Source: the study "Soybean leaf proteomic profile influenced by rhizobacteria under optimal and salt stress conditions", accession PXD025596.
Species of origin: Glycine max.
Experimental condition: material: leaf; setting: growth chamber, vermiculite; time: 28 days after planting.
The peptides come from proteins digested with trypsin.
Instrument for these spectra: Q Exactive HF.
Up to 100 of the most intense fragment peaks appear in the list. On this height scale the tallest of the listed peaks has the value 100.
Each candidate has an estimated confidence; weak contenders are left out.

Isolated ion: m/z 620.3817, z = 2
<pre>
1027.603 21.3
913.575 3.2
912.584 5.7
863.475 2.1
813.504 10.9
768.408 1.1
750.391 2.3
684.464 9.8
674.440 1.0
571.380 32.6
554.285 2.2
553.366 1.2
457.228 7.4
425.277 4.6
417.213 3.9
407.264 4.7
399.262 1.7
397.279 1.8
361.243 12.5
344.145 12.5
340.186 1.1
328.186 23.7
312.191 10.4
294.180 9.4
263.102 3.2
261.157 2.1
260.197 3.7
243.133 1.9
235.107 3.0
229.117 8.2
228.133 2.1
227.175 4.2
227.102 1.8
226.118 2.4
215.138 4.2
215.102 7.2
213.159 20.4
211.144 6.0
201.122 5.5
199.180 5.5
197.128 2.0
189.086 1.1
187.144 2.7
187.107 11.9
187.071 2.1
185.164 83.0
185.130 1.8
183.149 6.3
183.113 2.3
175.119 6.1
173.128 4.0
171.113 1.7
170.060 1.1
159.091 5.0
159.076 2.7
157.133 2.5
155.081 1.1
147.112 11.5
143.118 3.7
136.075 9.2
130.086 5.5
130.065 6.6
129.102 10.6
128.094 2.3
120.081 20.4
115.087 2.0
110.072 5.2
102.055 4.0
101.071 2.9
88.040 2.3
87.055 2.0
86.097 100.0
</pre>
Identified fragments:
- 147.112: y1
- 260.197: y2
- 361.243: y3
- 571.380: y5
- 684.464: y6
- 813.504: y7
- 1027.603: y9
- 213.159: b2
- 328.186: b3
- 129.102: y1-18
- 130.086: y1-17
- 553.366: y5-18
- 185.164: a2
- 183.149: int. LP-28
- 187.107: int. DV-28
- 187.144: int. IT-28
- 197.128: int. IT-18
- 201.122: int. ID-28
- 211.144: int. LP
- 215.102: int. DV
- 215.138: int. IT
- 229.117: int. ID
- 243.133: int. EL
- 294.180: int. PIT-18
- 312.191: int. PIT
- 340.186: int. ELP
- 344.145: int. DVE
- 425.277: int. LPIT
- 457.228: int. IDVE
- 86.097: Imm-L/I
- 88.040: Imm-D
- 102.055: Imm-E
Possible peptides:
#1 VIDVELPITIK: secure, 99%
Modified residues: none
Monoisotopic mass: 1238.7486 Da
Share of listed intensity explained: 76%
Neutral mass: 1238.749 Da
Order taken from the database: V1-I2, P7-I8